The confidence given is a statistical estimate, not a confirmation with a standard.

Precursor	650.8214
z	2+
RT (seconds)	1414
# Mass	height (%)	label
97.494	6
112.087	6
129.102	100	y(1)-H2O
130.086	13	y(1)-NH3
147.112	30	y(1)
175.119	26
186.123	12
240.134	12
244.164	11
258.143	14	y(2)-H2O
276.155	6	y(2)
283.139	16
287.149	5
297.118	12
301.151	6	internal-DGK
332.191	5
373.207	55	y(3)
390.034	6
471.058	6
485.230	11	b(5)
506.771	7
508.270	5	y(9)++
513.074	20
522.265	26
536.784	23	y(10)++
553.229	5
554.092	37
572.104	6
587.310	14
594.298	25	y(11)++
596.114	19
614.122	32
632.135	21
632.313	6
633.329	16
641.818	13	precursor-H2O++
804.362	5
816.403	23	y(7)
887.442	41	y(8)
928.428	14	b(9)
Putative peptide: (+42.01)-ADGKAGEEKPEK (0.99)
Formula: C54H89N15O22; Theoretical neutral mass: 1299.6307 Da; Share of listed intensity explained: 53%; Neutral mass: 1299.628 Da; Order taken from the database: G6-K9

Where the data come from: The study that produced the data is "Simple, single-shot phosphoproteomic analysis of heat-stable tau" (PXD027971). Species in the dataset: Macaca mulatta and Rattus norvegicus. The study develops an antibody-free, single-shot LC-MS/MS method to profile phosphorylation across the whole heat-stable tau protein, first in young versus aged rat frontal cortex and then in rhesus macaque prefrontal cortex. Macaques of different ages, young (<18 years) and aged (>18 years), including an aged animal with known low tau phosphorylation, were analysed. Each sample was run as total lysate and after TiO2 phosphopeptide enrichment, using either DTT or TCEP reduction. Proteins were proteolysed with trypsin. Data acquired on Q Exactive.